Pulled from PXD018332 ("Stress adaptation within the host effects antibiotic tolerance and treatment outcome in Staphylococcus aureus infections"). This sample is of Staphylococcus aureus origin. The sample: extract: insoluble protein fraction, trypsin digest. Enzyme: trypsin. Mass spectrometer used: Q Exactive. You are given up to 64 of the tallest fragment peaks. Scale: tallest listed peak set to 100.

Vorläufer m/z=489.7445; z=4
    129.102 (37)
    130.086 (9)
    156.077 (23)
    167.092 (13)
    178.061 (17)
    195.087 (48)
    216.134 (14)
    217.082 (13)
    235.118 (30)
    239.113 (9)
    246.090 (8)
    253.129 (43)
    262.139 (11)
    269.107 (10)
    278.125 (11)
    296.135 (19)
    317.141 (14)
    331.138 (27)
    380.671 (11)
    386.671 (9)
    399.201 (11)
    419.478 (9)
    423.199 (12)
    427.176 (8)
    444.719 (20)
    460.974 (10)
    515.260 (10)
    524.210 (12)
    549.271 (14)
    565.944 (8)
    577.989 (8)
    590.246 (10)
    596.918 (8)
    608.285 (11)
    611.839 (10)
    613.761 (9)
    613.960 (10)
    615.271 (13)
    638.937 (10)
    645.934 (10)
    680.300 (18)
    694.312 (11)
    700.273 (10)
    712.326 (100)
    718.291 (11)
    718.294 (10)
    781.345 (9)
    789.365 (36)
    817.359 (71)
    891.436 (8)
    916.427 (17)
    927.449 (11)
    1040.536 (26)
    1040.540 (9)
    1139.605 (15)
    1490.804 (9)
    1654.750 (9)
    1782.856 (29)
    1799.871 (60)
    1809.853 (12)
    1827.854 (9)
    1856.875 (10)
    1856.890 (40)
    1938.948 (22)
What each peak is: 262.14 y2, 399.20 y3, 615.27 y5, 712.33 y6, 927.45 y8, 1040.54 y9, 1139.61 y10, 1799.87 y15, 1856.89 y16, 423.20 b4, 680.30 b6, 817.36 b7, 916.43 b8, 515.26 b9++, 1809.85 b16, 130.09 y1-NH3, 694.31 y6-H2O, 1782.86 y15-NH3, 891.44 y15-H2O++, 129.10 a2, 789.37 a7, 167.09 GH-CO internal, 195.09 GH internal, 216.13 SK internal, 217.08 SE internal, 524.21 HEEQ internal
Best match: VGHEEQHVLSKPSEHDK (confidence 99%)
PTMs: none
Formula: C83H130N26O29
Theoretical neutral mass: 1954.9497 Da
Precursor error: -0.4 ppm
Intensity explained: 57%
Backbone bonds with an ion: 12 of 16
Source protein: Serine protease HtrA-like (SAV1023, Q99V70)
Neutral mass: 1954.949 Da
Order taken from the database: H3-E4, E5-Q6, S10-K11, S13-E14